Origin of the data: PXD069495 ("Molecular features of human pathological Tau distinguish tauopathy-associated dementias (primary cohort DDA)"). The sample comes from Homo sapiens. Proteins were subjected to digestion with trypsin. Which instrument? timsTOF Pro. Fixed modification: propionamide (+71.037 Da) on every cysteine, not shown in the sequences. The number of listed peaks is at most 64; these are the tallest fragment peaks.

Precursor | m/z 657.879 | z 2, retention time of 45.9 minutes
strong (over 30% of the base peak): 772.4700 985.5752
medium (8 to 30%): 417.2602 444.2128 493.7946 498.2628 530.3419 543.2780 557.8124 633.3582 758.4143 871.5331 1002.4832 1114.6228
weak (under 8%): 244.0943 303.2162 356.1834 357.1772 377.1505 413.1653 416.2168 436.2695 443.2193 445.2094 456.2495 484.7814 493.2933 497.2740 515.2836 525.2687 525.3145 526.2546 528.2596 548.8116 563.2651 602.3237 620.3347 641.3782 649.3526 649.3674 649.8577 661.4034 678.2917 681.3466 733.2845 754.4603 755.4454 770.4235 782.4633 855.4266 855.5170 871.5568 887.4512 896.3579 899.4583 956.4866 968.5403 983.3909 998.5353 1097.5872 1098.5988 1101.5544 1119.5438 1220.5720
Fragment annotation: y6 at 772.4700 | y8 at 985.5752 | y4 at 530.3419 | y9 at 1114.6228 | b5 at 543.2780 | y7 at 871.5331 | y9++ at 557.8124 | b4 at 444.2128 | y3 at 417.2602 | y5-H2O at 641.3782 | b5-NH3 at 526.2546 | prec-NH3++ iso1 at 649.8577 | a5 at 515.2836 | y9-H2O++ at 548.8116 | prec-NH3++ at 649.3526 | y6-NH3 at 755.4454 | y6-H2O at 754.4603 | y8-NH3 at 968.5403 | y7++ at 436.2695 | y9-NH3 iso1 at 1098.5988 | internal LEN at 357.1772 | b5-H2O at 525.2687 | y9-NH3 at 1097.5872 | y8++ at 493.2933 | internal EN at 244.0943 | internal LENV at 456.2495 | a4 at 416.2168 | y8-NH3++ at 484.7814 | y2 at 303.2162
What it could be: {"SLENVLEINKR": "very high"}
Modified residues: none | Calculated mass: 1313.7303 Da | Share of listed intensity explained: 64% | Protein match: Disks large homolog 4 (DLG4, P78352) | Protein's organism: Homo sapiens | Order taken from the database: S1-L2, L6-E7, K10-R11
Further peaks fit a co-eluting peptide: FALSAM(+15.99)DMEQR, charge 2, m/z 657.80; its peaks: y4 at 563.2651 | y5 at 678.2917 | y7 at 896.3579 | y8 at 983.3909